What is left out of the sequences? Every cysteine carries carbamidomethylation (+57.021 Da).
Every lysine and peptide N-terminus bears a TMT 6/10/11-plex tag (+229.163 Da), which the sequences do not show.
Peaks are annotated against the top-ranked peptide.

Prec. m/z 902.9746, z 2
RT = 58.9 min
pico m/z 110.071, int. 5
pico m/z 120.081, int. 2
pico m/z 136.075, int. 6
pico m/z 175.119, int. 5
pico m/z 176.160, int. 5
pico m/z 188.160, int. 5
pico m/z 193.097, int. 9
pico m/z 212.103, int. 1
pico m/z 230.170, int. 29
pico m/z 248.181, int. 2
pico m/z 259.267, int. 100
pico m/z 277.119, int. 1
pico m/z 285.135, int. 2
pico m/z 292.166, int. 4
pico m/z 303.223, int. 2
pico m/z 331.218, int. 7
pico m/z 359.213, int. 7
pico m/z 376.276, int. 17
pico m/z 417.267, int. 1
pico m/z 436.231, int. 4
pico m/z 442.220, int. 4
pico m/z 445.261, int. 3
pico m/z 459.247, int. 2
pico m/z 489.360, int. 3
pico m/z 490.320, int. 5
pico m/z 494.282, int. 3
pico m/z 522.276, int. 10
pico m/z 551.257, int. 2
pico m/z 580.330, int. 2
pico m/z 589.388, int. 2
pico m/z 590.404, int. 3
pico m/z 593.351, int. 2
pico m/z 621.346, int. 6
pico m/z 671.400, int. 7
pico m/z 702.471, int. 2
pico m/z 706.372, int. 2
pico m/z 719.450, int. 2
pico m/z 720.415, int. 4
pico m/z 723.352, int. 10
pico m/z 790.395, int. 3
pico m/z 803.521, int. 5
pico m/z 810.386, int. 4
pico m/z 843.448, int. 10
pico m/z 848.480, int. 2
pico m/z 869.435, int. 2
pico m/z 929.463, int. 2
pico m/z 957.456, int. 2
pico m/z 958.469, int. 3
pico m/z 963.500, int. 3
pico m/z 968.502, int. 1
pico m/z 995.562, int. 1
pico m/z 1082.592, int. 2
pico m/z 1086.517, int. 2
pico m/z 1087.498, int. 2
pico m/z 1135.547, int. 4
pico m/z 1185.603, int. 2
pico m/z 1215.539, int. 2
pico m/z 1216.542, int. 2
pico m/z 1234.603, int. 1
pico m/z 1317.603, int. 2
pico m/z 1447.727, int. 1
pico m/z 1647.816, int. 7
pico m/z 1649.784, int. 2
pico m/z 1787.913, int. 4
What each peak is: 376.28 y1 +K, 489.36 y2 +I, 590.40 y3 +T, 719.45 y4 +E, 995.56 y6 +FE, 1082.59 y7 +S, 331.22 b1 +T, 445.26 b2 +N, 723.35 b4 +YD, 810.39 b5 +S, 957.46 b6 +F, 1215.54 b8 +EE, 303.22 a1, 417.27 a2, 580.33 a3, 929.46 a6, 120.08 immonium F, 136.08 immonium Y, 230.17 whole tag, 1216.54 b8+i
Match: TNYDSFEETIK
Confidence: secure
Also possible: n/a
Mods: only the fixed ones; Elemental formula: C75[13C]8H127N15[15N]2O27; Calculated mass: 1803.9296 Da; Precursor mass error: +2.8 ppm; Cleavages seen: 9 of 10; From protein: Uncharacterized membrane protein YhaH (yhaH, O07516); Taxon: Bacillus subtilis; Measured neutral mass: 1803.935 Da; Residues the ladder does not order: Y3-D4

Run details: The sample derives from Bacillus subtilis PY79. Sample details: strain: PY79; material: mature spores; extract: high pH reversed-phase peptide fraction; fraction: 2. The digestion used trypsin. These spectra were measured on Orbitrap Fusion.